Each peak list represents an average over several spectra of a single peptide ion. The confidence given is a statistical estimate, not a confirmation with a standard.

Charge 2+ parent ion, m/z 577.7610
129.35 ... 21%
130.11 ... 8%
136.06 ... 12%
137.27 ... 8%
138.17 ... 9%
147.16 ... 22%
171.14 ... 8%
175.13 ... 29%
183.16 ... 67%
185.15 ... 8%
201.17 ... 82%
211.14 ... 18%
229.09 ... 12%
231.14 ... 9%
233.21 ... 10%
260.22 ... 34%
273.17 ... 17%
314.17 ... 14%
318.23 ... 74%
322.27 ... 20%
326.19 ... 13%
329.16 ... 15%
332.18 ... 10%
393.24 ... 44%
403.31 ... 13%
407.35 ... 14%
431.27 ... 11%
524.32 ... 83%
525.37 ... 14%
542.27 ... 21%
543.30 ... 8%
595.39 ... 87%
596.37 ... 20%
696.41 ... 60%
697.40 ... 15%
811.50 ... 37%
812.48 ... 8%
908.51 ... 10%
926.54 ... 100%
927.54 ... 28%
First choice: EVDDTAMAFR
Match probability: 99%
PTMs: none; Molecular formula: C48H75N13O18S; Explained intensity: 65%; Protein: Ent-copalyl diphosphate synthase 2, chloroplastic (CPPS2, A0A1D6K6U5); Location: 373-382
Assigned peaks: y(1) = 175.13, a(2) = 201.17, b(2)-H2O = 211.14, b(2) = 229.09, y(2) = 322.27, b(3)-H2O = 326.19, y(3) = 393.24, a(4) = 431.27, y(4) = 524.32, y(4) M+1 = 525.37, b(5)-H2O = 542.27, b(5)-H2O M+1 = 543.30, y(5) = 595.39, y(5) M+1 = 596.37, y(6) = 696.41, y(6) M+1 = 697.40, y(7) = 811.50, y(7) M+1 = 812.48, y(8) = 926.54, y(8) M+1 = 927.54

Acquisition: The sample was obtained from Zea mays. Fragmentation was done with HCD. Fragment m/z values are accurate only to about 0.5.